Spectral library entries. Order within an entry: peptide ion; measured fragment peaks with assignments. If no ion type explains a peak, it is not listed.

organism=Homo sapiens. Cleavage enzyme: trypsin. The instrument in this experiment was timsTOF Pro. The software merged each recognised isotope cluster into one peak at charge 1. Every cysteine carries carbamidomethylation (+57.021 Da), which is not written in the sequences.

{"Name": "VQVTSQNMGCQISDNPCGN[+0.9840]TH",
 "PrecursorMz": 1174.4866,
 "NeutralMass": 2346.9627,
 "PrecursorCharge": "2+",
 "data": [[2347.986,999,"precursor"],[686.258,142,"y6"],[1002.361,106,"y9"],[800.301,62,"y7"],[2120.855,38,"y19"],[888.431,35,"b8"],[327.198,28,"b3"],[643.329,26,"b6"],[1115.444,22,"y10"],[915.331,22,"y8"],[1165.980,21,"precursor-NH3^2+"],[428.244,17,"b4"],[372.150,15,"y3"],[589.211,13,"y5"],[1346.635,13,"b12"],[1460.578,11,"y13"],[1233.525,11,"b11"],[410.239,11,"b4-H2O"]]}
ID confidence: 0.95